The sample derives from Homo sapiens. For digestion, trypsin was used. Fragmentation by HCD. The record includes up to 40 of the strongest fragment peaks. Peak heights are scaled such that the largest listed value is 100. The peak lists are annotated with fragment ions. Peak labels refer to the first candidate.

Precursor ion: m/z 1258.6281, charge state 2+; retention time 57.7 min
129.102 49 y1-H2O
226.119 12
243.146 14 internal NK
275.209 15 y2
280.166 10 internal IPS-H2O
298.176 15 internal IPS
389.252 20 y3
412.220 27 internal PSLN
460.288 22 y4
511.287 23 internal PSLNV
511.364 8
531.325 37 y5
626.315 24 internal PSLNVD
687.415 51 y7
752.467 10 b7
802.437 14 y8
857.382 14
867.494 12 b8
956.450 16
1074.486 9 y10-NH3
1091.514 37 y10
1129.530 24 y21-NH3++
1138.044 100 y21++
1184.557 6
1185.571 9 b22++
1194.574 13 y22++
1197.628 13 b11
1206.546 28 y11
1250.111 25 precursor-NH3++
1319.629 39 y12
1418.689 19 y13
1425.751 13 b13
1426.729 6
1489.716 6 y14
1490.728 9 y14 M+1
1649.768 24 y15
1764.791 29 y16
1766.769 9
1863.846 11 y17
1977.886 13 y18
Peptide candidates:
* KIPSLNVDC[Carbamidomethyl]AVLDC[Carbamidomethyl]EDGVAANKK (prob. 99%)
Calculated monoisotopic mass: 2515.2411 Da
Mass error: +0.2 ppm
Share of listed intensity explained: 92%
Source protein: Citramalyl-CoA lyase, mitochondrial (CLYBL, Q8N0X4)
Residues: 61-83
Stretches of unproven order: P3-L5, C14-E15, G17-V18